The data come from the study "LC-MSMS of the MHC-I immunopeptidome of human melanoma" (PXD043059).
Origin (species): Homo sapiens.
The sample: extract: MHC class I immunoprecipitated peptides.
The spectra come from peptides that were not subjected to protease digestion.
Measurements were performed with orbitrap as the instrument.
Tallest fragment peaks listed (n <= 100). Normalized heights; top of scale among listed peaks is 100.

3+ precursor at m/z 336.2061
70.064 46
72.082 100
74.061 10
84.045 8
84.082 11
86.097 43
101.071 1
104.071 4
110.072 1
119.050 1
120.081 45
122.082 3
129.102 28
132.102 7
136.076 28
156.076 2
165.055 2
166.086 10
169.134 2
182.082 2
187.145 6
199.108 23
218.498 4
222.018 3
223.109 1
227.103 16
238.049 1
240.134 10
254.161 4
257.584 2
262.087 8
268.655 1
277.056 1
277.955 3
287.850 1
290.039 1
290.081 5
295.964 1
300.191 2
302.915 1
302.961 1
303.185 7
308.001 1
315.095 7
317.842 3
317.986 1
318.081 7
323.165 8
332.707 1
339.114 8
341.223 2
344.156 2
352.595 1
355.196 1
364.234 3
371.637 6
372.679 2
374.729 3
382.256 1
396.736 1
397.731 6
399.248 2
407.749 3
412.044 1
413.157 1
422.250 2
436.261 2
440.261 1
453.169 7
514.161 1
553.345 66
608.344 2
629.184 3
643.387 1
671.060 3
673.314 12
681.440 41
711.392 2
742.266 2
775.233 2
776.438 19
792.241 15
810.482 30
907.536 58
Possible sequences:
1. VPEKPRPAL 0.98
Mods: none | Molecular formula: C46H79N13O12 | Calculated monoisotopic mass: 1005.5971 Da | Mass error: -0.6 ppm | Intensity explained: 59% | Backbone bonds with an ion: 6 of 8 | Source protein: YLP motif-containing protein 1 (YLPM1, P49750) | Position in protein: 662-670 | Taxon: Homo sapiens | Measured neutral mass: 1005.596 Da
Peak assignments: 70.064 = immonium P, 72.082 = immonium V, 84.045 = immonium E-H2O, 84.082 = immonium K-NH3, 86.097 = immonium L/I, 132.102 = y1, 169.134 = a2, 199.108 = int(PE-CO), 227.103 = int(PE), 254.161 = int(PR), 300.191 = y3, 303.185 = y8³⁺, 332.707 = y6-NH3²⁺, 341.223 = y6²⁺, 355.196 = int(PEK), 382.256 = int(KPR), 396.736 = y7-H2O²⁺, 422.250 = int(PRPA), 553.345 = y5, 681.440 = y6, 810.482 = y7, 907.536 = y8